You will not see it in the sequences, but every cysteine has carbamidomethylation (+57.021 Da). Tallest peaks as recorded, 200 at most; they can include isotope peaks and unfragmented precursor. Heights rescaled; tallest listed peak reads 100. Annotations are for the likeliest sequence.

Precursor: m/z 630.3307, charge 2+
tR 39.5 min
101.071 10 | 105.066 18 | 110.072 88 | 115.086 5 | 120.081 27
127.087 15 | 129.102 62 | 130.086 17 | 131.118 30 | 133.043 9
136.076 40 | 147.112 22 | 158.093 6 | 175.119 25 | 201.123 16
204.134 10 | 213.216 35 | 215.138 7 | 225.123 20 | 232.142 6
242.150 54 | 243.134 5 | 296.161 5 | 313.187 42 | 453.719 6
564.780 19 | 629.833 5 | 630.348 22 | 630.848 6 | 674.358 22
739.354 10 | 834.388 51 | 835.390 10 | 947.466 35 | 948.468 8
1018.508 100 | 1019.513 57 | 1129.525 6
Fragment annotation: 101.071 Imm-Q | 133.043 Imm-C(cam) | 158.093 y_1-NH3 | 175.119 y_1 | 225.123 b_2-NH3 | 232.142 y_2 | 242.150 b_2 | 296.161 b_3-NH3 | 313.187 b_3 | 564.780 y_10-H2O 2+ | 674.358 y_6 | 834.388 y_7 | 835.390 y_7 iso1 | 947.466 y_8 | 948.468 y_8 iso1 | 1018.508 y_9 | 1019.513 y_9 iso1
Candidate peptides: {"IQALCSNQLGR": "high"}
Molecular formula: C51H90N18O17S | Calculated mass: 1258.6452 Da | Mass error: +1.3 ppm | Backbone bonds with an ion: 6 of 10 | Source protein: FAD-binding PCMH-type domain-containing protein (DPMN_056899, A0A9D4HU16) | Residues: 1097-1107 | Species: Dreissena polymorpha | Measured neutral mass: 1258.647 Da | Residues the ladder does not order: I1-Q2, S6-L9

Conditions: Material from Dreissena polymorpha was analysed. Protein digestion was performed with trypsin. Mass spectrometer used: Q Exactive HF.